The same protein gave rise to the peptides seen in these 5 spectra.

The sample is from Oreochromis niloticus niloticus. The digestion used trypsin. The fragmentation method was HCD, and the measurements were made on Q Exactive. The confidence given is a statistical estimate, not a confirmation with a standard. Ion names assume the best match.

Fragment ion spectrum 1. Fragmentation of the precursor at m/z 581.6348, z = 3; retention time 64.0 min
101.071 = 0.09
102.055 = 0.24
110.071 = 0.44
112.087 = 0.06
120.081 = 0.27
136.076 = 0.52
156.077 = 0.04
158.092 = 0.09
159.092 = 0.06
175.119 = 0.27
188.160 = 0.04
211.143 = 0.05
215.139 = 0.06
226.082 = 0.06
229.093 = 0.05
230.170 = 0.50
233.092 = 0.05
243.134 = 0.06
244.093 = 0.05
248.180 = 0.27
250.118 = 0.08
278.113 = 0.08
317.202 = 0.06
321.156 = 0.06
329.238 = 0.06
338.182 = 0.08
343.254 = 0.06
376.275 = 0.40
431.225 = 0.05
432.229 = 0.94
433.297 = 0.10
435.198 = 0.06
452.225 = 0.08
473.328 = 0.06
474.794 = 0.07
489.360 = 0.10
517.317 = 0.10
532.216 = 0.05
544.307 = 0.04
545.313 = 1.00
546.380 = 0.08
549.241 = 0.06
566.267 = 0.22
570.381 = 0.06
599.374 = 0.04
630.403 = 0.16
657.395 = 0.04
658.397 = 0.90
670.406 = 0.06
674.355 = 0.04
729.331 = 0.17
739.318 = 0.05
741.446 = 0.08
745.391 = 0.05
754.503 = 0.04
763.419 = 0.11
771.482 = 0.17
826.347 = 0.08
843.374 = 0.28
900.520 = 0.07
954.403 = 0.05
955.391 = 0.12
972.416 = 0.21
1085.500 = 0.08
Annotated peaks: b3 at 545.313 | b2 at 432.229 | b4 at 658.397 | immonium Y at 136.076 | cleaved tag at 230.170 | y6 at 843.374 | y1 at 175.119 | immonium E at 102.055 | y4 at 566.267 | y7 at 972.416 | y5 at 729.331 | b5 at 771.482 | a4 at 630.403 | y7-NH3 at 955.391 | a3 at 517.317 | y1-NH3 at 158.092 | int NY at 278.113 | y8 at 1085.500 | y6-NH3 at 826.347 | int NY-CO at 250.118 | y3 at 452.225 | y2 at 338.182 | b6 at 900.520 | int LE at 243.134 | y2-NH3 at 321.156 | y4-NH3 at 549.241 | b1 at 317.202 | int LE-CO at 215.139 | y3-NH3 at 435.198 | int EN-H2O at 226.082 | immonium R-NH3 at 112.087 | int NN at 229.093 | int EN at 244.093 | y7-H2O at 954.403
Potential peptides:
#1 [TMT6plex]-SDLLLENYNNYR [confident, 99%]

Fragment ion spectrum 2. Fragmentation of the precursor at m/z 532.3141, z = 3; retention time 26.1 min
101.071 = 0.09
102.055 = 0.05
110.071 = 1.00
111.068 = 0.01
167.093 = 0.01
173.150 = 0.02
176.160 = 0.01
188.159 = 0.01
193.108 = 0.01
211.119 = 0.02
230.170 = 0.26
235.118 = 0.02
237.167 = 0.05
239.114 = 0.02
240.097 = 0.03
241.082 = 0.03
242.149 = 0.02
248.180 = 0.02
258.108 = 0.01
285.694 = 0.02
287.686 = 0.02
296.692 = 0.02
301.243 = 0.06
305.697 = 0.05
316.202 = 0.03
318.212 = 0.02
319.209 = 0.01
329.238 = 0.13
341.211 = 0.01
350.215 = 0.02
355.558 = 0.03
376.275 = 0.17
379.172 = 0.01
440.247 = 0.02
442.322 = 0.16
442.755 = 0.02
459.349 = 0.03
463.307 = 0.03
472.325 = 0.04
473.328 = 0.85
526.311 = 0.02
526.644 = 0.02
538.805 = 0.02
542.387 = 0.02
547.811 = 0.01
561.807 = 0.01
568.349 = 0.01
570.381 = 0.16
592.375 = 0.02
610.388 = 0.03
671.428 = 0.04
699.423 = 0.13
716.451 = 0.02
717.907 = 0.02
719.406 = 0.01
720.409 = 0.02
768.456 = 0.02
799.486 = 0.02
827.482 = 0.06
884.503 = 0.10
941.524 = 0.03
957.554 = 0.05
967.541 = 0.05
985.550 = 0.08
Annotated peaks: immonium H at 110.071 | y2 at 473.328 | cleaved tag at 230.170 | y1 at 376.275 | b2 at 442.322 | b3 at 570.381 | b4 at 699.423 | b1 at 329.238 | b6 at 884.503 | immonium Q at 101.071 | b7 at 985.550 | b5 at 827.482 | a1 at 301.243 | immonium E at 102.055 | y3++ at 305.697 | a7 at 957.554 | y2++ at 237.167 | b7-H2O at 967.541 | a4 at 671.428 | y3 at 610.388 | int QE-H2O at 240.097 | y5 at 768.456 | int TH-CO at 211.119 | int TH at 239.114 | p-NH3+++ at 526.644 | a3 at 542.387 | int LQ at 242.149 | p-H2O+++ at 526.311 | int HP at 235.118 | a5 at 799.486 | y3-H2O at 592.375 | y6-NH3++ at 440.247 | b8++ at 561.807 | int QE at 258.108
Potential peptides:
#1 [TMT6plex]-VLQEQGTHPK[TMT6plex] [confident, 99%]

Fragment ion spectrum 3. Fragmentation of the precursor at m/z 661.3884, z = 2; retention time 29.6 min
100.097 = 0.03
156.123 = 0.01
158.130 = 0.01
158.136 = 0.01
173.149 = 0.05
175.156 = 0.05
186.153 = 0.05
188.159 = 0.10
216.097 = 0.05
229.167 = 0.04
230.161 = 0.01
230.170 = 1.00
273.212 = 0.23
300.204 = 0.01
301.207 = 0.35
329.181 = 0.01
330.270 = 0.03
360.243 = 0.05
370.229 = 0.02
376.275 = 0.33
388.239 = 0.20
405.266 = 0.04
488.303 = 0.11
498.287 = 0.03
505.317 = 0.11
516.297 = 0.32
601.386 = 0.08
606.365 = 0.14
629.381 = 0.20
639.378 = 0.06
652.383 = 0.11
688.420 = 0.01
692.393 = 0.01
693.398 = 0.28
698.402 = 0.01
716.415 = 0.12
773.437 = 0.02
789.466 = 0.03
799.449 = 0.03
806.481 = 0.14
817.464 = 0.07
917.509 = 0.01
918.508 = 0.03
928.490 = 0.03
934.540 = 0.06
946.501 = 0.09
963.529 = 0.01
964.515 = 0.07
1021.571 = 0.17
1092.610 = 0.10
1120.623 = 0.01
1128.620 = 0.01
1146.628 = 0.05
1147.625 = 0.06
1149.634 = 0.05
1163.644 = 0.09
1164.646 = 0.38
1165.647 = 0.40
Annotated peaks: cleaved tag at 230.170 | b1 at 301.207 | y1 at 376.275 | b3 at 516.297 | y4 at 693.398 | a1 at 273.212 | b4 at 629.381 | b2 at 388.239 | y7 at 1021.571 | y3 at 606.365 | y5 at 806.481 | b5 at 716.415 | a3 at 488.303 | p-H2O++ at 652.383 | y2 at 505.317 | b7 at 946.501 | a4 at 601.386 | b6 at 817.464 | y6 at 934.540 | a2 at 360.243 | int SQ at 216.097 | a7 at 918.508 | b3-H2O at 498.287 | b7-H2O at 928.490 | a6 at 789.466 | b6-H2O at 799.449 | b2-H2O at 370.229 | b5-H2O at 698.402 | y6-NH3 at 917.509 | a5 at 688.420 | int SQL at 329.181
Potential peptides:
#1 [TMT6plex]-ASQLSTEK[TMT6plex] [confident, 99%]

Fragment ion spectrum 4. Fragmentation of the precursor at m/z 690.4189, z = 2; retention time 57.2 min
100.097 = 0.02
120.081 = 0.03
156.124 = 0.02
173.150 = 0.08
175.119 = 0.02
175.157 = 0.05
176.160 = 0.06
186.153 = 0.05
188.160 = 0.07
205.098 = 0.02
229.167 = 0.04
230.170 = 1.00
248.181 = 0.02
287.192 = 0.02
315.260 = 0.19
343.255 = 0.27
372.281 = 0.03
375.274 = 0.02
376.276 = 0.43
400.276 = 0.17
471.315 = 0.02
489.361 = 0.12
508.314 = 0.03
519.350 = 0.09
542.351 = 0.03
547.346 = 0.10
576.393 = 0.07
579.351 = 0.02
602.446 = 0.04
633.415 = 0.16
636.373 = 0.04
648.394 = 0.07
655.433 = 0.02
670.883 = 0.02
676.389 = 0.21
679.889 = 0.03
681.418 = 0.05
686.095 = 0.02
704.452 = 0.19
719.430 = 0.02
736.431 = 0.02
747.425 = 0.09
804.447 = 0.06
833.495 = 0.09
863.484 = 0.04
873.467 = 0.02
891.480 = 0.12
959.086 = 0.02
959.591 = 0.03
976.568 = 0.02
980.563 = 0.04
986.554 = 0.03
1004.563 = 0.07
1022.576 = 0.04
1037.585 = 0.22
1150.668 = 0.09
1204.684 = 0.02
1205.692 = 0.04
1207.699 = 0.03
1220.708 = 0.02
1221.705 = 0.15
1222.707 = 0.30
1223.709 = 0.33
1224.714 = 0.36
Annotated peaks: cleaved tag at 230.170 | y1 at 376.276 | b1 at 343.255 | y8 at 1037.585 | b4 at 676.389 | a1 at 315.260 | y5 at 704.452 | b2 at 400.276 | y4 at 633.415 | b7 at 891.480 | y2 at 489.361 | b3 at 547.346 | y6 at 833.495 | b5 at 747.425 | a3 at 519.350 | a4 at 648.394 | y3 at 576.393 | b8 at 1004.563 | b6 at 804.447 | p-H2O++ at 681.418 | y7 at 980.563 | a7 at 863.484 | a2 at 372.281 | immonium F at 120.081 | b8-H2O at 986.554 | b7-H2O at 873.467 | a8 at 976.568 | a5 at 719.430 | int GF at 205.098
Potential peptides:
#1 [TMT6plex]-LGFEAGSIK[TMT6plex] [confident, 99%]

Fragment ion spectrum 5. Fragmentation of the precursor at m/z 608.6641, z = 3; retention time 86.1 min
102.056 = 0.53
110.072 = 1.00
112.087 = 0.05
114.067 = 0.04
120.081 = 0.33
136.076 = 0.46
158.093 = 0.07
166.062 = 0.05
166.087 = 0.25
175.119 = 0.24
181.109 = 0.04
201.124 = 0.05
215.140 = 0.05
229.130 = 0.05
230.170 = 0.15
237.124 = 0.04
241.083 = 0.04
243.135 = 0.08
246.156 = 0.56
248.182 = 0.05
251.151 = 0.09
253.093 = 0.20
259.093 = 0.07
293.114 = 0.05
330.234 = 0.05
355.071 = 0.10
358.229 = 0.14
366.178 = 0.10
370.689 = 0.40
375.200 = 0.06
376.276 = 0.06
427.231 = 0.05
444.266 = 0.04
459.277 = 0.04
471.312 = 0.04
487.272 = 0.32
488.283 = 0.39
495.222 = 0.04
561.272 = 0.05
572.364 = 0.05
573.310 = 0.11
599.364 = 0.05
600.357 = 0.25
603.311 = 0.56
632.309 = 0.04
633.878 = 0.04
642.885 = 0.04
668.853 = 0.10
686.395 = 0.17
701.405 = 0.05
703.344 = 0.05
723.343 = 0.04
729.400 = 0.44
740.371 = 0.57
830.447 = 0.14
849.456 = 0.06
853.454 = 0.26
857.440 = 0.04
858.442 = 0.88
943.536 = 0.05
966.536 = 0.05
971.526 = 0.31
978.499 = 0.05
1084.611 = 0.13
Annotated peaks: immonium H at 110.072 | b5 at 858.442 | y6 at 740.371 | y5 at 603.311 | y2 at 246.156 | immonium E at 102.056 | b4 at 729.400 | y6++ at 370.689 | y4 at 488.283 | b2 at 487.272 | b6 at 971.526 | y7 at 853.454 | b3 at 600.357 | y1 at 175.119 | int HD at 253.093 | cleaved tag at 230.170 | b1 at 358.229 | a5 at 830.447 | b7 at 1084.611 | b9++ at 668.853 | int LHD at 366.178 | int LH at 251.151 | int EL at 243.135 | int EE at 259.093 | y1-NH3 at 158.093 | y3 at 375.200 | y8 at 966.536 | y2-NH3 at 229.130 | a6 at 943.536 | a3 at 572.364 | int EL-CO at 215.140 | a4 at 701.405 | immonium R-NH3 at 112.087 | y7++ at 427.231 | a1 at 330.234 | int HDLE at 495.222 | y6-NH3 at 723.343 | int EE-H2O at 241.083 | a2 at 459.277
Potential peptides:
#1 [TMT6plex]-QELEEILHDLEAR [confident, 99%]

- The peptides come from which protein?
  Myosin-9 (MYH9, A0A669EBV6).